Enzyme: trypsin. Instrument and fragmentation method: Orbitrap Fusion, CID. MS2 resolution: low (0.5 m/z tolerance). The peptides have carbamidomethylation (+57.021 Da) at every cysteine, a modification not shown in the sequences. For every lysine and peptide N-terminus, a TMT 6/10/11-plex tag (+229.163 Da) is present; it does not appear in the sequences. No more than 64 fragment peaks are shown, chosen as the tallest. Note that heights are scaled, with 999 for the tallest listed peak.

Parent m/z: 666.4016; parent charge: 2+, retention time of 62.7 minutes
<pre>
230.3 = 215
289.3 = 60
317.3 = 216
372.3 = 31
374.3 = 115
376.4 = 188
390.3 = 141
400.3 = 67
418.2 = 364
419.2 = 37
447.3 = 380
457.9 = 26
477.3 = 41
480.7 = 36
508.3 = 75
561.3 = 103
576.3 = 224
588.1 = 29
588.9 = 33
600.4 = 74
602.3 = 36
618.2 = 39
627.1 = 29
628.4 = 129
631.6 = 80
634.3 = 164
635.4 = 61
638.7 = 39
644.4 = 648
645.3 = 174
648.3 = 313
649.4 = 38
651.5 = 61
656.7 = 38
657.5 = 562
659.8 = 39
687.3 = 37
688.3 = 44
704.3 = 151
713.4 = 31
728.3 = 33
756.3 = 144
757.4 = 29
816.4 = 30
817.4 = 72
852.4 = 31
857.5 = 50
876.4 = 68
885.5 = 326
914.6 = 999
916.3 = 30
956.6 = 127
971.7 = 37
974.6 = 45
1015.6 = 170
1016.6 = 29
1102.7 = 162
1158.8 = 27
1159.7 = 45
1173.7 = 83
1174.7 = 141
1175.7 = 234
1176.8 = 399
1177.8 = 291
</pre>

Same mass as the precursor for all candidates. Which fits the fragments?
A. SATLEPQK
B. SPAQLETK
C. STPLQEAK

STPLQEAK, listed as C. Compare the matched b and y ions: 6 for A, 6 for B and 15 for C.

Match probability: 99%
Annotation: [(289.3, "a1"), (317.3, "b1"), (376.4, "y1"), (390.3, "a2"), (418.2, "b2"), (419.2, "b2 13C"), (447.3, "y2"), (457.9, "y6++"), (508.3, "y7++"), (576.3, "y3"), (600.4, "a4"), (628.4, "b4"), (657.5, "prec-H2O++"), (704.3, "y4"), (756.3, "b5"), (757.4, "b5 13C"), (857.5, "a6"), (885.5, "b6"), (914.6, "y6"), (956.6, "b7"), (1015.6, "y7"), (1016.6, "y7 13C")]